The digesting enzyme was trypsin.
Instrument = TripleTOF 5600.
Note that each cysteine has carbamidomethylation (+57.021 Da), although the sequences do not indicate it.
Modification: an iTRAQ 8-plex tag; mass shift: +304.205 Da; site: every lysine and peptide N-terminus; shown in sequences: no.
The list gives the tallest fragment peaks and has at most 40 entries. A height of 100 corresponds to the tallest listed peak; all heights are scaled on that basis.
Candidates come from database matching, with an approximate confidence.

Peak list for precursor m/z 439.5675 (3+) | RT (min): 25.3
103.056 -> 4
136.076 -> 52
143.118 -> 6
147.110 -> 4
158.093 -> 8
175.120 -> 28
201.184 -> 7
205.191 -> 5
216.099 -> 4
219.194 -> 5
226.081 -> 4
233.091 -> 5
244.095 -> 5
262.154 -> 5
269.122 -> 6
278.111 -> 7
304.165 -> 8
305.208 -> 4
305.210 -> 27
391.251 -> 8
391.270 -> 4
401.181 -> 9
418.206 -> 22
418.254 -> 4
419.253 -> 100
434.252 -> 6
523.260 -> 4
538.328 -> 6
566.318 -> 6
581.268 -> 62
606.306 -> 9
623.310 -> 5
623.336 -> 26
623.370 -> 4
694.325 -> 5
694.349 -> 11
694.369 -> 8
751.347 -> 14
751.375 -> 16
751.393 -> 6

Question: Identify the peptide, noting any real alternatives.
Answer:
- NFGLYNER, 99%

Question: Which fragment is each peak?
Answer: 136.076 = imm Y | 158.093 = y1-NH3 | 175.120 = y1 | 216.099 = int NE-CO | 226.081 = int NE-H2O | 244.095 = int NE | 278.111 = int YN | 304.165 = y2 | 305.210 = intact tag | 401.181 = y3-NH3 | 418.206 = y3 | 419.253 = b1 | 538.328 = a2 | 566.318 = b2 | 581.268 = y4 | 623.336 = b3 | 694.349 = y5 | 751.375 = y6

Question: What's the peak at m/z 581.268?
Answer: It is y4 at m/z 581.268: the last 4 residues (YNER), charge 1+.

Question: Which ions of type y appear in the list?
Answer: y1, y2, y3, y4, y5 and y6.

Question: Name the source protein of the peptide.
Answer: Aspartate aminotransferase (GOT1, A0ABI7YEG4), residues 260 to 267.